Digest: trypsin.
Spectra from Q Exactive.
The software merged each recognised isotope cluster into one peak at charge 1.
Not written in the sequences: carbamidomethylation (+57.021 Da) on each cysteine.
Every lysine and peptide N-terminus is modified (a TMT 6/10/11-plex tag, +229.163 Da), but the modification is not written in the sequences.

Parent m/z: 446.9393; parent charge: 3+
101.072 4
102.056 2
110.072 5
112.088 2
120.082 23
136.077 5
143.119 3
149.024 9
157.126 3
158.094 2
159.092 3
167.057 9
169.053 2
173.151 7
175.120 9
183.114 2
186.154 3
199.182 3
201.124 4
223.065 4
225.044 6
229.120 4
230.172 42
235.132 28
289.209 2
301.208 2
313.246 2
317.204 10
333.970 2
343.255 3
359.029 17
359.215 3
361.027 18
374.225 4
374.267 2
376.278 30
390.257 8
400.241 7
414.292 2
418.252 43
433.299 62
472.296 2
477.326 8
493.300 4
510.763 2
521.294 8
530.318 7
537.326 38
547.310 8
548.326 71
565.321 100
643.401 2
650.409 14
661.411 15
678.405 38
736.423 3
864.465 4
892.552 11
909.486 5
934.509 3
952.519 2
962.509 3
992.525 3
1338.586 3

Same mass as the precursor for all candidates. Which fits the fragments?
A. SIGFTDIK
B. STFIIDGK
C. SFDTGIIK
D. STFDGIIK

The answer is STFIIDGK, option B.

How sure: 99%
Explained peaks: 120.082 (Imm-F); 201.124 (int(ID-CO)); 229.120 (int(ID)); 230.172 (intact tag); 289.209 (a1+); 317.204 (b1+); 376.278 (y1+); 390.257 (a2+); 400.241 (b2-H2O+); 418.252 (b2+); 433.299 (y2+); 530.318 (y3-H2O+); 537.326 (a3+); 547.310 (b3-H2O+); 548.326 (y3+); 565.321 (b3+); 643.401 (y4-H2O+); 650.409 (a4+); 661.411 (y4+); 678.405 (b4+)